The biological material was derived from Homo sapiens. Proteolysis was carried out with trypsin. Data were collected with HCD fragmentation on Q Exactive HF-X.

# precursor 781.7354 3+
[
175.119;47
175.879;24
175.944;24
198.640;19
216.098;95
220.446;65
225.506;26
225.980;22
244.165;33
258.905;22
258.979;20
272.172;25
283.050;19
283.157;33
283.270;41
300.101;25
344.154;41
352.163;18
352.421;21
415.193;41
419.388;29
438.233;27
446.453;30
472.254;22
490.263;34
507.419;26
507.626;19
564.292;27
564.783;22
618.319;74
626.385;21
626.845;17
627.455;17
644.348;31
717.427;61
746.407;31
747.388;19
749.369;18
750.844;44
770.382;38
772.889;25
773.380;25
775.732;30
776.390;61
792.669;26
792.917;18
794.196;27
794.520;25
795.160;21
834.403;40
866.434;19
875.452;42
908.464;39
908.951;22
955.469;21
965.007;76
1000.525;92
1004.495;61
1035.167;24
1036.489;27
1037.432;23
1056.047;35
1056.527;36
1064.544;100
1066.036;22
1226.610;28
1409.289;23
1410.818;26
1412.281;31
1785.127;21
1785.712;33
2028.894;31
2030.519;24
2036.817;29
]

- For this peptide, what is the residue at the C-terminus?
  Arginine (R).

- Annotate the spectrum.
  175.119: y1 +R, 490.263: y4 +EVS, 618.319: y5 +Q, 746.407: y6 +K, 875.452: y7 +E, 438.233: y7^2+, 1004.495: y8 +E, 644.348: y11^2+ +VAI, 908.464: y15^2+, 965.007: y16^2+ +L, 1000.525: y17^2+ +A, 1064.544: y18^2+ +Q, 216.098: b2 +SQ, 344.154: b3 +Q, 415.193: b4 +A, 1226.610: b11, 472.254: y4-H2O, 1056.047: y18-NH3^2+, 775.732: precursor-H2O^3+

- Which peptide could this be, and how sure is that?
  SQQALQERDVAIEEKQEVSR (confidence 99%)

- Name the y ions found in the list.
  y1, y4, y5, y6, y7, y8, y11, y15, y16, y17 and y18.

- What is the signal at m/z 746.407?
  What appears at m/z 746.407 is y6, namely the last 6 residues (KQEVSR), charge 1+.

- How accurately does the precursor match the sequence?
  The theoretical m/z is 781.7348, which gives an error of +0.7 ppm.

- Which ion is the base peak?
  The m/z 1064.544 peak is y18^2+, meaning the last 18 residues (QALQERDVAIEEKQEVSR), charge 2+.